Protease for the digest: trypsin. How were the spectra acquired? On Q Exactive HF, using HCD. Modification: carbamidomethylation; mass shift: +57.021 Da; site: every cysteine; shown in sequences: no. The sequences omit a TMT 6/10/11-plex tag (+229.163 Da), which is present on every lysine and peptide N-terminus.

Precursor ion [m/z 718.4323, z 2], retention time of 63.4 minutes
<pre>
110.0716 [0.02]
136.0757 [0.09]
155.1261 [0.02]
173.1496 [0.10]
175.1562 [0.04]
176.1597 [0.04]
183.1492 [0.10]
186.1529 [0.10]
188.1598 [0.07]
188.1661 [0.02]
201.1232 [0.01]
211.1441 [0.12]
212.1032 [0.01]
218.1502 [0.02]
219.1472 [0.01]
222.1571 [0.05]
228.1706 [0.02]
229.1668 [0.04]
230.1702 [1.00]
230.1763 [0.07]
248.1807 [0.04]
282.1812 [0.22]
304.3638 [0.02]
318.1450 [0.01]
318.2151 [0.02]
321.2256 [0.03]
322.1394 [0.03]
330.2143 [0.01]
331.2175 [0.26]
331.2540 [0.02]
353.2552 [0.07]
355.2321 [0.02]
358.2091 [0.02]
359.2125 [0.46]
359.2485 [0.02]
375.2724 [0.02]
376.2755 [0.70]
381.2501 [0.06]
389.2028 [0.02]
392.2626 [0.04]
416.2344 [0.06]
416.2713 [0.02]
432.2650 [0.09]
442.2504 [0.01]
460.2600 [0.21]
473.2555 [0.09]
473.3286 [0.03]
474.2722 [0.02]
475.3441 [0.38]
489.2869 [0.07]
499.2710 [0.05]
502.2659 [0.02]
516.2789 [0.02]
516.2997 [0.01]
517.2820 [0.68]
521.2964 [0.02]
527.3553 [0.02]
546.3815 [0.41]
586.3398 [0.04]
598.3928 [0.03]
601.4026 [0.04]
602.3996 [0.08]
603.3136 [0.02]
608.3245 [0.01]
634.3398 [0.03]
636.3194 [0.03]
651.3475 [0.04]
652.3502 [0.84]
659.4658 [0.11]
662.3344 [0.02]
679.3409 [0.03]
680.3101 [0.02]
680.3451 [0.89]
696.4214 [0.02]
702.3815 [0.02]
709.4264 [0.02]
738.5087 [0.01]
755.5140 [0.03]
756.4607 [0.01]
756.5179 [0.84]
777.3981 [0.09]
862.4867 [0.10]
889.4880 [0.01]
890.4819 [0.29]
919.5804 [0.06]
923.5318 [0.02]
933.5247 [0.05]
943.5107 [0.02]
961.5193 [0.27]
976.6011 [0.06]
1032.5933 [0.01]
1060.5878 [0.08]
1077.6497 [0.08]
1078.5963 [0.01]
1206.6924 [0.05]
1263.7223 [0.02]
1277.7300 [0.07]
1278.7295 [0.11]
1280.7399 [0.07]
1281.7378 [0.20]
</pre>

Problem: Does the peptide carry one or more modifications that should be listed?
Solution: The answer is no.

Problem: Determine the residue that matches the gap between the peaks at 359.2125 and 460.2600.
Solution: The difference is 101.0475, which corresponds to threonine (T), residue mass 101.0477.

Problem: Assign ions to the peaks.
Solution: Imm-Y = 136.0757; internal PL-CO = 183.1492; internal PL = 211.1441; intact tag = 230.1702; internal PLA = 282.1812; internal GYP = 318.1450; internal TGY = 322.1394; a1 = 331.2175; b1 = 359.2125; y1-NH3 = 359.2485; y1 = 376.2755; internal PLAV = 381.2501; a2 = 432.2650; b2-H2O = 442.2504; b2 = 460.2600; y2 = 475.3441; a3 = 489.2869; b3-H2O = 499.2710; b3 = 517.2820; y3 = 546.3815; a4 = 652.3502; y4 = 659.4658; b4-H2O = 662.3344; b4 = 680.3451; p-H2O^2 = 709.4264; y5 = 756.5179; b5 = 777.3981; a6 = 862.4867; b6 = 890.4819; y6 = 919.5804; a7 = 933.5247; b7-H2O = 943.5107; b7 = 961.5193; y7 = 976.6011; a8 = 1032.5933; b8 = 1060.5878; y8 = 1077.6497

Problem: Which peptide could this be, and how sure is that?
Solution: ETGYPLAVK
Probability: 99%
Close rivals: nothing close